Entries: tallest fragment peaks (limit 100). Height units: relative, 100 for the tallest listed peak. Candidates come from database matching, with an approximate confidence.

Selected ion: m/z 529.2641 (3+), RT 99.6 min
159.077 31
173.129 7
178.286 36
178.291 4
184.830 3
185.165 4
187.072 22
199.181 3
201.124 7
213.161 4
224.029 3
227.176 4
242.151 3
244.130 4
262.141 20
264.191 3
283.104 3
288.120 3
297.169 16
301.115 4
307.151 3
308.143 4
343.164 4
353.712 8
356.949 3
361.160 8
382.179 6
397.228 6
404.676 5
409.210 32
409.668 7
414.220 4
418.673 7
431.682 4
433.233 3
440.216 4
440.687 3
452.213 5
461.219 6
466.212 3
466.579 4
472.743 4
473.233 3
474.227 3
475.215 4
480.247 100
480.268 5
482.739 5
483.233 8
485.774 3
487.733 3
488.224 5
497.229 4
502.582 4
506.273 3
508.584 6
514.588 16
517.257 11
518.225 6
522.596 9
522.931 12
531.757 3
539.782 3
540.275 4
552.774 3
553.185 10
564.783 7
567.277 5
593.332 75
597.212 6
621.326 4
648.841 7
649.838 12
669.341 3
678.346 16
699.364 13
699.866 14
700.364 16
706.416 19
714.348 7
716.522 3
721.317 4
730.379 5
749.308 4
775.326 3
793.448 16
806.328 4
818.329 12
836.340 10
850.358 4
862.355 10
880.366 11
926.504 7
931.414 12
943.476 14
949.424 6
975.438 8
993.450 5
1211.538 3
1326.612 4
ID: DATGIDPVSLIAFDK with an aluminium ion in place of three protons (+23.958 Da); the site is not settled, fairly high
Observed mass: 1584.770 Da
Annotated peaks:
480.247,y4
593.332,y5
409.210,y3
159.077,a2
187.072,b2
262.141,y2
706.416,y6
793.448,y7
700.364,y13²⁺
297.169,y5²⁺
649.838,y12²⁺
880.366,b9
862.355,b9-H2O
353.712,y6²⁺
975.438,b10-H2O
564.783,y10²⁺
201.124,int. SL
173.129,int. SL-CO
397.228,y7²⁺
597.212,b6
993.450,b10
440.216,b5-H2O
621.326,y11²⁺
227.176,int. LI
244.130,y2-H2O
199.181,int. LI-CO
775.326,b8-H2O
288.120,b3

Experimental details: Organism: Escherichia coli. The protease used was trypsin. Instrument and fragmentation method: Orbitrap Fusion Lumos, HCD.